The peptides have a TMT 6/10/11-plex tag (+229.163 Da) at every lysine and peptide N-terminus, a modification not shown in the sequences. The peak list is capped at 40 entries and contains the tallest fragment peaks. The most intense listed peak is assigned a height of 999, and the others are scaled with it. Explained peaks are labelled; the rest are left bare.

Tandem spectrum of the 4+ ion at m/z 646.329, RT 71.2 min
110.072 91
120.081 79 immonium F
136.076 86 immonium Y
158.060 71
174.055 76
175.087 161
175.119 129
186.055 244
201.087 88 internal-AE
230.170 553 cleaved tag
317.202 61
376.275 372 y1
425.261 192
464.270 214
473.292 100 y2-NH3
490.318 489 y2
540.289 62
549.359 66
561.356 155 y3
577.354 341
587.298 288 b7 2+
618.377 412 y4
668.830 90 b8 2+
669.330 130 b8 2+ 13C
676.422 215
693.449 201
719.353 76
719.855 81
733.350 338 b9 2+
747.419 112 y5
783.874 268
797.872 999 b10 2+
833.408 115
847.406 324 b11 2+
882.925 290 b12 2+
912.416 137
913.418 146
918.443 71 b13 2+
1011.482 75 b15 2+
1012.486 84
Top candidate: NFFTRYDYEEVAAEGANK
Posterior probability: 99%
Modified residues: only the fixed ones; Theoretical neutral mass: 2581.2855 Da; Bonds covered: 11 of 17; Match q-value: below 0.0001; Protein match: Phosphoglucomutase-1 (PGM1, F6X8Q2); Taxon: Equus caballus; Order taken from the database: N1-D7

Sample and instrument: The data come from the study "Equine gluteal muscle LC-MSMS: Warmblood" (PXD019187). Species sampled: Equus caballus. The sample: strain: Warmblood; material: gluteus medius muscle; mixed groups: myofibrillar myopathy and control horses in one TMT10 set; extract: RIPA buffer protein extract, tryptic peptides. Proteins were subjected to digestion with trypsin. Instrument | Q Exactive HF.